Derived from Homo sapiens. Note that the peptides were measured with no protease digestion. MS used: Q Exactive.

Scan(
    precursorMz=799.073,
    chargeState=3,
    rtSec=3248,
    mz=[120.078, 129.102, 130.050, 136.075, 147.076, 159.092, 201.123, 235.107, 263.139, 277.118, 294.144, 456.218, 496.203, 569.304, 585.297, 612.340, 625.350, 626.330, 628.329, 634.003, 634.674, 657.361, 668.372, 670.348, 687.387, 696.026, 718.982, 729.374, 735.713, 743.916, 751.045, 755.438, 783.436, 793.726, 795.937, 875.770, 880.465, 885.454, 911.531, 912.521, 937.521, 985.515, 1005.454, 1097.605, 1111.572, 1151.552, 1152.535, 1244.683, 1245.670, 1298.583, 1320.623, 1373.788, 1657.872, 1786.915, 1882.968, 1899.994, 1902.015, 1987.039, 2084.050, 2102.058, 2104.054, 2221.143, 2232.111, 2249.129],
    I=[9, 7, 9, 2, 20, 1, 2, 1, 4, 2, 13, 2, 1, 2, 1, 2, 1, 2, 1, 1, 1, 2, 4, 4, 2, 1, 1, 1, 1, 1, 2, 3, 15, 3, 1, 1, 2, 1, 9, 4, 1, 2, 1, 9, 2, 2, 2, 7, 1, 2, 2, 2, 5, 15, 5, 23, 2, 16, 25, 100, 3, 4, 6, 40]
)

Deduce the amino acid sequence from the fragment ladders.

Neutral mass 2394.197 Da (precursor m/z 799.073, 3+).

y ladder (C-terminus first), start = water + proton (19.018):
y1 147.076: +128.058 = Q
y2 294.144: +147.068 = F
y4 496.203: +202.059 = a gap that fits A + M, or C + V, or D + S (order open)
y(n) 1151.552: +655.349 = residues left unassigned
From the last y ion to the intact peptide (MH+): 1243.65 = residues left unassigned

Start at 1.007 (a proton) and follow the b series from the N-terminus:
b(n) 456.218: +455.211 = residues left unassigned
b(n) 569.304: +113.086 = L/I
b(n) 670.348: +101.044 = T
b(n) 783.436: +113.088 = L/I
b(n) 911.531: +128.095 = K
b(n) 1097.605: +186.074 = W
b(n) 1244.683: +147.078 = F
b(n) 1657.872: +413.189 = residues left unassigned
b(n) 1786.915: +129.043 = E
b(n) 1899.994: +113.079 = L/I
b(n) 1987.039: +87.045 = S
b(n) 2102.058: +115.019 = D
b(n) 2249.129: +147.071 = F
Taking water and the last b ion from MH+ leaves 128.06 = Q

Result: {455.211}LTLKWF{413.189}ELSDFQ, incomplete where a mass is shown. Mass does not tell L from I, so L stands for either.

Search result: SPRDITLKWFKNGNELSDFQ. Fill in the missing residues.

The gap of 455.211 is SPRD, calculated 455.213.
The gap of 413.189 is KNGN, calculated 413.202.
Total: 2394.197 Da calculated, 2394.197 Da from the precursor.

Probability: 0.99
Fragment matches: 147.08 -> y1 | 294.14 -> y2 | 496.20 -> y4 | 1151.55 -> y10 | 1298.58 -> y11 | 456.22 -> b4 | 569.30 -> b5 | 670.35 -> b6 | 783.44 -> b7 | 911.53 -> b8 | 1097.61 -> b9 | 1244.68 -> b10 | 743.92 -> b12 2+ | 1657.87 -> b14 | 1786.92 -> b15 | 1899.99 -> b16 | 1987.04 -> b17 | 2102.06 -> b18 | 2249.13 -> b19 | 130.05 -> y1-NH3 | 277.12 -> y2-NH3 | 885.45 -> b15-NH3 2+ | 1882.97 -> b16-NH3 | 985.52 -> b17-NH3 2+ | 2084.05 -> b18-H2O | 2232.11 -> b19-NH3 | 755.44 -> a7 | 2221.14 -> a19 | 201.12 -> LS internal | 120.08 -> immonium F | 159.09 -> immonium W